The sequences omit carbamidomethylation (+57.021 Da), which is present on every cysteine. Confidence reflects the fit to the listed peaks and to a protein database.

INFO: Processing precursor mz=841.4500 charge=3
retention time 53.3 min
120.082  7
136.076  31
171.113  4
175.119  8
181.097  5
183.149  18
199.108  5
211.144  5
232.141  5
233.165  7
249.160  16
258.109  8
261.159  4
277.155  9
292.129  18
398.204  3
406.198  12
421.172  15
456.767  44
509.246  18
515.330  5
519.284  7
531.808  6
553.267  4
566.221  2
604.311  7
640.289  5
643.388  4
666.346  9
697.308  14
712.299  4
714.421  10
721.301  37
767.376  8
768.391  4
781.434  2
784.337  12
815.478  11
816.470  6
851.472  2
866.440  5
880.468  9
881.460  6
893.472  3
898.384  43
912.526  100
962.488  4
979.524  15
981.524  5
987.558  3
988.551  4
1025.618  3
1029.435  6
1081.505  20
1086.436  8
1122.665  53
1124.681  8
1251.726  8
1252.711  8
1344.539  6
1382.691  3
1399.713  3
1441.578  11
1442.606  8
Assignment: LAQQYYLVYQEPIPTAQLVQR with an M+1 precursor [50%]; LAQQYYLVYQ[+0.9840]EPIPTAQLVQR [40%]
The extra dalton could be deamidation or an isotope peak.
From protein: Proteasome subunit alpha type-2 (PSMA2, P25787)
Location: 93-113
Measured neutral mass: 2521.328 Da (M+1 peak)
Annotation (top candidate):
175.119	y1
515.330	y4
643.388	y5
714.421	y6
815.478	y7
912.526	y8
456.767	y8^2+
1025.618	y9
1122.665	y10
1251.726	y11
604.311	b5
767.376	b6
880.468	b7
979.524	b8
1399.713	b11
962.488	b8-NH3
171.113	int PT-CO
181.097	int PT-H2O
183.149	int PI-CO
199.108	int PT
211.144	int PI
249.160	int YL-CO
258.109	int QE
277.155	int YL
292.129	int QY
398.204	int PTAQ
421.172	int YQE
136.076	imm. Y

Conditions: The sample analysed here came from Homo sapiens. Digestion: trypsin. Fragmentation = HCD.